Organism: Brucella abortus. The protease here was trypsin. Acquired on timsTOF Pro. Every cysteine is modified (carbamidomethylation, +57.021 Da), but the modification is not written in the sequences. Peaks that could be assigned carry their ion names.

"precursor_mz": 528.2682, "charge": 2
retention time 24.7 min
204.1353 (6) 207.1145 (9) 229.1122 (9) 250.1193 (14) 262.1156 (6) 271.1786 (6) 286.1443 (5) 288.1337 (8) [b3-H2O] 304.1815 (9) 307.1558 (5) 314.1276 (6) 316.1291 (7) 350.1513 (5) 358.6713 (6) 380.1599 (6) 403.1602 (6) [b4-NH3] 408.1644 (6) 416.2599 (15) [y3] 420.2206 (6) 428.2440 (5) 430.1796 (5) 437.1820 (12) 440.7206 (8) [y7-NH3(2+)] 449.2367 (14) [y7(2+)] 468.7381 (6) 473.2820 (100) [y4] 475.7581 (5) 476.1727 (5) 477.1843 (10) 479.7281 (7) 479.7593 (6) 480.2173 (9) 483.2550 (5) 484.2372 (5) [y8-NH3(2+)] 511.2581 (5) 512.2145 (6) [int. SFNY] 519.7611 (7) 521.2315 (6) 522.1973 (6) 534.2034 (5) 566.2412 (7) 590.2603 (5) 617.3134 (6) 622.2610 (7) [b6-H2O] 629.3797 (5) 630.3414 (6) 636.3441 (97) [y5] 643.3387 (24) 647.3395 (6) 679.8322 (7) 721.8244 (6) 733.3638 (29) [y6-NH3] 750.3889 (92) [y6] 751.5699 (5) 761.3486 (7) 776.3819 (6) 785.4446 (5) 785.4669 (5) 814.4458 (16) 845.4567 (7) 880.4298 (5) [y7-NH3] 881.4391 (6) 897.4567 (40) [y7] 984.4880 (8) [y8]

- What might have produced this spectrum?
  ASFNYGLQR
Assignment confidence: 99%
Close rivals: none in contention

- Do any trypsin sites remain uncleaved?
  Zero missed sites.

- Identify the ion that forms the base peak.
  The annotation at m/z 473.2820 is y4, which stands for the last 4 residues (GLQR), charge 1+.

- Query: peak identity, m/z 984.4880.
  The annotation at m/z 984.4880 is y8, which stands for the last 8 residues (SFNYGLQR), charge 1+.

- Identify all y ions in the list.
  y3, y4, y5, y6, y7 and y8.